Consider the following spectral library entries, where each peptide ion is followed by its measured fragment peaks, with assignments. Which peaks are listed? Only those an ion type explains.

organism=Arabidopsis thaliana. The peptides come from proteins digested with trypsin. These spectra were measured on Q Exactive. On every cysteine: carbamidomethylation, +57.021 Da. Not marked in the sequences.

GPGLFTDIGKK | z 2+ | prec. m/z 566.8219
84.081 <0.274> K-NH3 immonium
86.097 <0.374> L/I immonium
120.081 <0.469> F immonium
127.087 <0.887> a(2)
129.102 <0.594> y(1)-H2O
130.086 <0.100> y(1)-NH3
143.118 <0.071> internal GL-CO
147.113 <0.235> y(1)
155.081 <0.672> b(2)
171.112 <0.042> internal GL
186.123 <0.291> internal GK
212.103 <1.000> b(3)
268.165 <0.022> internal PGL
275.208 <0.083> y(2)
297.192 <0.889> a(4)
325.187 <0.120> b(4)
332.229 <0.354> y(3)
364.151 <0.191> internal FTD
445.312 <0.406> y(4)
560.339 <0.024> y(5)
661.386 <0.313> y(6)
808.455 <0.788> y(7)
921.533 <0.085> y(8)
978.559 <0.408> y(9)
Assignment confidence: 99%

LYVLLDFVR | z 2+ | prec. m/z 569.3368
86.097 <1.000> L/I immonium
120.081 <0.098> F immonium
136.076 <0.731> Y immonium
175.119 <0.160> y(1)
249.160 <0.588> a(2)
277.155 <0.393> b(2)
421.253 <0.170> y(3)
536.281 <0.110> y(4)
649.367 <0.199> y(5)
762.450 <0.270> y(6)
861.518 <0.325> y(7)
Assignment confidence: 99%